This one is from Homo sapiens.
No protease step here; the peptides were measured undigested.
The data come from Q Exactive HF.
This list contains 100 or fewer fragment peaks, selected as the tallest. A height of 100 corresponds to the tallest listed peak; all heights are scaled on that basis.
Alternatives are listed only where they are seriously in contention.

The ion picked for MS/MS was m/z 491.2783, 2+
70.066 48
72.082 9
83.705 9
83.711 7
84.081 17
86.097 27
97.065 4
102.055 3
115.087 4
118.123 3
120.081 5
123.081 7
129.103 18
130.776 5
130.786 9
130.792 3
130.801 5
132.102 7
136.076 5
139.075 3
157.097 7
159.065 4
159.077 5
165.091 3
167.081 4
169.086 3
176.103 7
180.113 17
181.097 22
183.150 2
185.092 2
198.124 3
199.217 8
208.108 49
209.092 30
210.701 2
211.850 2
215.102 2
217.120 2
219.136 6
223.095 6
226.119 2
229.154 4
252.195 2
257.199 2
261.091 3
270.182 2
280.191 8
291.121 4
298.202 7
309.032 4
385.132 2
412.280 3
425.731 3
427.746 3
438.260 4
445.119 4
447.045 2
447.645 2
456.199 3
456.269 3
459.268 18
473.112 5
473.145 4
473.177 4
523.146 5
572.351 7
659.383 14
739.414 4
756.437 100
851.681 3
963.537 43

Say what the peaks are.
y1+ +L at 132.102, y4+ +RNG at 459.268, y5+ +I at 572.351, y6+ +S at 659.383, y7+ +P at 756.437, b2+ +QP at 226.119, b8++ at 425.731, y7-NH3+ at 739.414, b2-H2O+ at 208.108, b2-NH3+ at 209.092, a2+ at 198.124, internal PS-CO at 157.097, internal PS-H2O at 167.081, internal PS at 185.092, imm P at 70.066, imm L/I at 86.097

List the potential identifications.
{"QPPSIRNGL": "99%"}